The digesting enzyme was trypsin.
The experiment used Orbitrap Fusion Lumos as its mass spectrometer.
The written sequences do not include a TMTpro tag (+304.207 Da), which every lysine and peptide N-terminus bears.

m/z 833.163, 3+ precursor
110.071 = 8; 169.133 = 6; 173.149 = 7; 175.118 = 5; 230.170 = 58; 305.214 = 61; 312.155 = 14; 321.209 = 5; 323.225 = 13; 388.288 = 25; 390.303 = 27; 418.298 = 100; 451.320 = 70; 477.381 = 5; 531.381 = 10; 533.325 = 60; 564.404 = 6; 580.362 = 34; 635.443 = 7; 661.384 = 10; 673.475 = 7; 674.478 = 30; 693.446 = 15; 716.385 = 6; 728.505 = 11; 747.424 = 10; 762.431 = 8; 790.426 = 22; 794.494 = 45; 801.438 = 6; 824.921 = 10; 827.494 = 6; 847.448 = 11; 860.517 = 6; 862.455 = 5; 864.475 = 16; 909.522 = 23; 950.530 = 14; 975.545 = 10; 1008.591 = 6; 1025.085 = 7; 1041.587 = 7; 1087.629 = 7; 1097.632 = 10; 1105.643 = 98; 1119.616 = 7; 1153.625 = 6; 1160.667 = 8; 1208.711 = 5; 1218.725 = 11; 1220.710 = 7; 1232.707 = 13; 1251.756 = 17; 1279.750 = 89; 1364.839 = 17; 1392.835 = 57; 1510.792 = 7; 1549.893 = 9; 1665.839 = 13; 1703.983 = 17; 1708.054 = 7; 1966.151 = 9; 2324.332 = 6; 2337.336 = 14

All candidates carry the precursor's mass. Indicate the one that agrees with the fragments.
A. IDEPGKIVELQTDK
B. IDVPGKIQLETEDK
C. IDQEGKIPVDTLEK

Answer: C (IDQEGKIPVDTLEK). How many b and y ions match? 3 for A, 3 for B and 17 for C.

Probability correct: 99%
Marked peaks: {"305.214": "intact tag", "312.155": "internal PVD", "390.303": "a1", "418.298": "b1", "451.320": "y1", "533.325": "b2", "580.362": "y2", "661.384": "b3", "693.446": "y3", "762.431": "a4", "790.426": "b4", "794.494": "y4", "847.448": "b5", "909.522": "y5", "1008.591": "y6", "1087.629": "y7-H2O", "1105.643": "y7", "1218.725": "y8", "1251.756": "a6", "1279.750": "b6", "1364.839": "a7", "1392.835": "b7", "1703.983": "b10", "1708.054": "y10"}